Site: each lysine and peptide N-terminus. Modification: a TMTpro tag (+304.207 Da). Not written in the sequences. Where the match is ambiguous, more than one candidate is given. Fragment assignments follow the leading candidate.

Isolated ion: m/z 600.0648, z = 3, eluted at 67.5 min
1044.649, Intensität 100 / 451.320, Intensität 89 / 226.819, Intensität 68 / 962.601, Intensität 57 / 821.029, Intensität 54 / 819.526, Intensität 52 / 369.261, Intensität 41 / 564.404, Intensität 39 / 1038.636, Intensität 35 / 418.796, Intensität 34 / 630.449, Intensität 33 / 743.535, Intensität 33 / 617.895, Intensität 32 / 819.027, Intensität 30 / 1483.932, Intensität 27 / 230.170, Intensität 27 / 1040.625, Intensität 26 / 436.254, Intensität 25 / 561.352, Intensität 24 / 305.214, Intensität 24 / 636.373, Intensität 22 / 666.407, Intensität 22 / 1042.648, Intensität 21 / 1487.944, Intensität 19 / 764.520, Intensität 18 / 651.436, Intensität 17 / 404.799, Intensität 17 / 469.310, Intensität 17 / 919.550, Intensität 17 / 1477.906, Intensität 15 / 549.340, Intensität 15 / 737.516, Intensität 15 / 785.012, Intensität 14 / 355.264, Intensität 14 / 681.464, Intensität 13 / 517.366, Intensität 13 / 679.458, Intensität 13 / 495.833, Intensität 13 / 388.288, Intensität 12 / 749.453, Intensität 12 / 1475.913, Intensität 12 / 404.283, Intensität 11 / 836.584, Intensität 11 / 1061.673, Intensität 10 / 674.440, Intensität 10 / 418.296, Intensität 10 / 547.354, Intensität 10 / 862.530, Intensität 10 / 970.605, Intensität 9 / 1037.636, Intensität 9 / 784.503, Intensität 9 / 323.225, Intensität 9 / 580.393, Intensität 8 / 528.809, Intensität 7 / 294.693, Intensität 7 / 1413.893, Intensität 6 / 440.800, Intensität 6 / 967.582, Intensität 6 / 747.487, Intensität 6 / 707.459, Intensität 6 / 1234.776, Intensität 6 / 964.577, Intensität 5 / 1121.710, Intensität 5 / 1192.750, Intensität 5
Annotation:
- y7-NH3, 1044.649
- y1, 451.320
- y6, 962.601
- b1 2+, 369.261
- y2, 564.404
- b2 2+, 418.796
- b6 2+, 617.895
- b5 2+, 561.352
- tag ion, 305.214
- b1, 737.516
- b4 2+, 495.833
- b2, 836.584
- y7, 1061.673
- b7 2+, 674.440
- b6, 1234.776
First choice: KVPGMLIK
Estimated confidence: 0.99
Next best: none
Calculated monoisotopic mass: 1797.1732 Da; Precursor error: -0.3 ppm; Share of listed intensity explained: 37%; Bond coverage: 6 of 7; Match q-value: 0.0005; Species: Bdellovibrio bacteriovorus
Further peaks fit a co-eluting peptide: VILLHGPVGSAK, charge 3, m/z 600.38; its peaks: b2 517.366, b3 630.449, y4 666.407, b4 743.535, y6 862.530, y7 919.550

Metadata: Taxon: Bdellovibrio bacteriovorus HD100. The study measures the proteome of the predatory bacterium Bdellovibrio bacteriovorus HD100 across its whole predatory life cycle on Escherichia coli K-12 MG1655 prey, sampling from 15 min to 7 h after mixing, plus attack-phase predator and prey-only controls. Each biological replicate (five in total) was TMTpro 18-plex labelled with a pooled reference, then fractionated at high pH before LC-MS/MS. Sample details: strain: HD100 and K-12 MG1655; material: cell pellet; genotype: wild type; medium: Ca/HEPES buffer. The peptides come from proteins digested with trypsin. Source instrument: Orbitrap Fusion Lumos.